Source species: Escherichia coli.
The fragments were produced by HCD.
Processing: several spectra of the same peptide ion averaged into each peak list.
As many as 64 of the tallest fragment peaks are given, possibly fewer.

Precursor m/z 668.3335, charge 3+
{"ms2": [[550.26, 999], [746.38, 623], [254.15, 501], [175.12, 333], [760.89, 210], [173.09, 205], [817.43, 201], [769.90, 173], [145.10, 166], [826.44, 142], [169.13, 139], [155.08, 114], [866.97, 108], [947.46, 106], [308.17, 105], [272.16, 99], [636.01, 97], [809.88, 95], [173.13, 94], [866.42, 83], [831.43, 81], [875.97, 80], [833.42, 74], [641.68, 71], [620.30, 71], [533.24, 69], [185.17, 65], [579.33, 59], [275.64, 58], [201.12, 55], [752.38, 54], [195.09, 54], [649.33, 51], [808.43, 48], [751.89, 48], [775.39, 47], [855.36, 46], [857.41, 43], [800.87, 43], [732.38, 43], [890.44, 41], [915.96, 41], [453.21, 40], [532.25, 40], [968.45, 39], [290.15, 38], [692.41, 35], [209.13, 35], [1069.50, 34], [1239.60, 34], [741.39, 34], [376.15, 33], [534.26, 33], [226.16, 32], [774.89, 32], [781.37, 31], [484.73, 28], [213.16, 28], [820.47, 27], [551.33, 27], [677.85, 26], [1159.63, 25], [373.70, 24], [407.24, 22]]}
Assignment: ATVLGH[Phospho]IQRGGSPVPYDR
Match confidence: 0.99
PTMs: phosphorylation on H6; Molecular formula: C84H136N27O28P; Calculated mass: 2001.9786 Da; From protein: ATP-dependent 6-phosphofructokinase isozyme 1 (pfkA, P0A796); Organism: Escherichia coli; Order not fixed by the main ion series: A1-T2, H6-R9
Marked peaks: 550.26: y4, 746.38: y6, 254.15: b3-H2O, 175.12: y1, 173.09: b2, 145.10: a2, 155.08: b2-H2O, 947.46: y9, 272.16: b3, 809.88: y14++, 173.13: int(TV-CO), 866.42: y15++, 833.42: y7, 620.30: b12-H2O++, 533.24: y4-NH3, 185.17: int(VL-CO), 275.64: y4++, 201.12: int(TV), 649.33: y5, 800.87: y14-H2O++, 890.44: y8, 915.96: y16++, 453.21: y3, 532.25: y4-H2O, 290.15: y2, 1239.60: b12-H2O, 376.15: int(PYD), 781.37: y13++, 213.16: int(VL), 373.70: y6++